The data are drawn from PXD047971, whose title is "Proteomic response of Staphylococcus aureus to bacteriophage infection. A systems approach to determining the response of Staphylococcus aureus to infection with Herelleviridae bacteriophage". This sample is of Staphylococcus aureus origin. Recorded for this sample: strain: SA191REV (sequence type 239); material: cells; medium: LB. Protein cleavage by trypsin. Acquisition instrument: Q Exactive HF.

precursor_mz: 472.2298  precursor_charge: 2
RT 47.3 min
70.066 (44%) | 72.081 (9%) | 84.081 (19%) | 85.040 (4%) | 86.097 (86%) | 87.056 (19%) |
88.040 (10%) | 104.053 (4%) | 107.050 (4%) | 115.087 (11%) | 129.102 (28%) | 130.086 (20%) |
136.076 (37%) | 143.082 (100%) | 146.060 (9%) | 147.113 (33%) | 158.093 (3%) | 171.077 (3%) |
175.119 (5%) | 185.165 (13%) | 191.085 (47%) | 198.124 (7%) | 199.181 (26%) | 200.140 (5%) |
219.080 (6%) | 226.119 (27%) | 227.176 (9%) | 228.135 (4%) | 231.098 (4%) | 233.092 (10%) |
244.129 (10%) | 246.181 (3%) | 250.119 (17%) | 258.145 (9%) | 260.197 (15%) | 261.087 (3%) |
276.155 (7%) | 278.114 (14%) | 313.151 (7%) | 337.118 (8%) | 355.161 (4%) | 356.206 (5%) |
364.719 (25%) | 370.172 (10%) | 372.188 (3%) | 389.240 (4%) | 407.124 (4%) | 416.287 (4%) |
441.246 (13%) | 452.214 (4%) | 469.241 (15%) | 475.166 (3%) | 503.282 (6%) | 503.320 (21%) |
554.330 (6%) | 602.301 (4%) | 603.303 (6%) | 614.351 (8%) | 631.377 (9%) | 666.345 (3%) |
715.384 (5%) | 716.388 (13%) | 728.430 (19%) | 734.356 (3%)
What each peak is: y1+ (147.113), y2+ (276.155), y3+ (389.240), y4+ (503.282), y5+ (666.345), b2+ (278.114), y1-H2O+ (129.102), y1-NH3+ (130.086), y2-H2O+ (258.145), b2-NH3+ (261.087), a1+ (87.056), a2+ (250.119), K-NH3 immonium (84.081), L/I immonium (86.097), Y immonium (136.076)
Ranked matches:
* NYYNIEK | 0.98
Molecular formula: C43H62N10O14 | Error: +0.4 ppm | Precursor neutral mass: 942.445 Da | Order not shown by the fragments: N1-Y2